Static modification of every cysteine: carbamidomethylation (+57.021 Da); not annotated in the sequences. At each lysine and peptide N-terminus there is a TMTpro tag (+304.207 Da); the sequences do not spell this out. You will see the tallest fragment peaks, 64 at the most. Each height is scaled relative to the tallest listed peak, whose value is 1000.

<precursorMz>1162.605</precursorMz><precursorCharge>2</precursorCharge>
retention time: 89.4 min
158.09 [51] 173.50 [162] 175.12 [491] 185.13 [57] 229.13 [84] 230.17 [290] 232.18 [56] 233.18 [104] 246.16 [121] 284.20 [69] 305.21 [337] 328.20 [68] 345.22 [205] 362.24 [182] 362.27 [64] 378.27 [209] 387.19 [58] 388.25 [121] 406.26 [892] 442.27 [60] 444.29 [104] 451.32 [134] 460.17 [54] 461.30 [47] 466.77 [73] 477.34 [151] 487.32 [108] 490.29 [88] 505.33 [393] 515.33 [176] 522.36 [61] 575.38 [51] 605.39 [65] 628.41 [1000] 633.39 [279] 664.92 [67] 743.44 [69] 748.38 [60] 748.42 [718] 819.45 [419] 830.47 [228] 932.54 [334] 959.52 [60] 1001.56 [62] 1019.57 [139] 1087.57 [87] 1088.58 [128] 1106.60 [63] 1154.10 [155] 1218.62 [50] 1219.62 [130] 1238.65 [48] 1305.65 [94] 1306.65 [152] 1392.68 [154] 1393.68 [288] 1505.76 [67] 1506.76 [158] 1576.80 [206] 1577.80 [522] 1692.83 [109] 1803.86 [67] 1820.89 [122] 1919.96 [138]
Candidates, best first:
* TVQDALSSMQESDIAVVAR 99%
Modifications: only the fixed ones; Explained intensity: 70%; Cleavages seen: 18 of 18; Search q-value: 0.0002; From protein: Apolipoprotein C-III (Apoc3, A0ABK0LZU0)
Ion assignments:
158.09 [51](y1-NH3+) 173.50 [162](unassigned) 175.12 [491](y1+) 185.13 [57](AL internal) 229.13 [84](y2-NH3+) 230.17 [290](unassigned) 232.18 [56](unassigned) 233.18 [104](unassigned) 246.16 [121](y2+) 284.20 [69](IAV internal) 305.21 [337](cleaved tag) 328.20 [68](y3-NH3+) 345.22 [205](y3+) 362.24 [182](unassigned) 362.27 [64](unassigned) 378.27 [209](a1+) 387.19 [58](DALS internal) 388.25 [121](unassigned) 406.26 [892](b1+) 442.27 [60](unassigned) 444.29 [104](y4+) 451.32 [134](unassigned) 460.17 [54](QESD internal) 461.30 [47](unassigned) 466.77 [73](unassigned) 477.34 [151](a2+) 487.32 [108](b2-H2O+) 490.29 [88](unassigned) 505.33 [393](b2+) 515.33 [176](y5+) 522.36 [61](unassigned) 575.38 [51](unassigned) 605.39 [65](a3+) 628.41 [1000](y6+) 633.39 [279](b3+) 664.92 [67](unassigned) 743.44 [69](y7+) 748.38 [60](unassigned) 748.42 [718](b4+) 819.45 [419](b5+) 830.47 [228](y8+) 932.54 [334](b6+) 959.52 [60](y9+) 1001.56 [62](b7-H2O+) 1019.57 [139](b7+) 1087.57 [87](y10+) 1088.58 [128](b8-H2O+) 1106.60 [63](b8+) 1154.10 [155](prec-NH3++) 1218.62 [50](y11+) 1219.62 [130](unassigned) 1238.65 [48](unassigned) 1305.65 [94](y12+) 1306.65 [152](unassigned) 1392.68 [154](y13+) 1393.68 [288](unassigned) 1505.76 [67](y14+) 1506.76 [158](unassigned) 1576.80 [206](y15+) 1577.80 [522](unassigned) 1692.83 [109](unassigned) 1803.86 [67](unassigned) 1820.89 [122](unassigned) 1919.96 [138](unassigned)

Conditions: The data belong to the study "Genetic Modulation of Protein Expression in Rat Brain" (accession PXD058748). The sample was obtained from Rattus norvegicus. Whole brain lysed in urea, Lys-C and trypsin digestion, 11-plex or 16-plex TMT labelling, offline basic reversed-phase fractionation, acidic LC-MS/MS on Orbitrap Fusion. Experimental condition: material: whole brain. The protease here was trypsin. MS/MS on Orbitrap Fusion, fragmentation by HCD.